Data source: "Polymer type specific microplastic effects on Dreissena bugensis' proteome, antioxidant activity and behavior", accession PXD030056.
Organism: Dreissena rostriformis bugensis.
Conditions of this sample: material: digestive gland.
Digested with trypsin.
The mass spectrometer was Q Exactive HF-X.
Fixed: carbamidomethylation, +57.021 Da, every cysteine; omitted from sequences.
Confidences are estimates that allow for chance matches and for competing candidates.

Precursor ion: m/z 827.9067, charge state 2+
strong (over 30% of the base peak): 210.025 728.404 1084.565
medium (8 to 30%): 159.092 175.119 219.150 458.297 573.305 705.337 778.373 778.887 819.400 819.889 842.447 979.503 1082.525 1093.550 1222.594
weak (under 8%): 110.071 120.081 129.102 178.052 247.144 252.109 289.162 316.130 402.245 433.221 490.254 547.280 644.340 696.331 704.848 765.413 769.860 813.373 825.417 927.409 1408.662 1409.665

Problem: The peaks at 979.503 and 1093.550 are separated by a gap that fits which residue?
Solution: The step is 114.047; asparagine (N) has residue mass 114.043 and matches it.

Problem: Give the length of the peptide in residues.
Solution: It has 13 residues.

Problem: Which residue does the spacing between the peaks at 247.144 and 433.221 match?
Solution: A gap of 186.077 fits tryptophan (W), residue mass 186.079.

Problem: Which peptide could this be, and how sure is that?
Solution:
* VFWENHNPTQLNR, probability 99%

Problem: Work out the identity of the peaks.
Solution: y1 at 175.119, y2 at 289.162, y3 at 402.245, y6 at 728.404, y7 at 842.447, y8 at 979.503, y8++ at 490.254, y9 at 1093.550, y9++ at 547.280, y10 at 1222.594, y11 at 1408.662, y11++ at 704.848, y12++ at 778.373, b2 at 247.144, b3 at 433.221, b6 at 813.373, b7 at 927.409, y7-NH3 at 825.417, y11-NH3++ at 696.331, y12-NH3++ at 769.860, a2 at 219.150, precursor-NH3++ at 819.400, int. NH at 252.109, int. WE at 316.130, Imm-H at 110.071, Imm-F at 120.081, Imm-W at 159.092, y11 isotope at 1409.665

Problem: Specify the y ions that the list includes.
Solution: y1, y2, y3, y6, y7, y8, y9, y10, y11 and y12.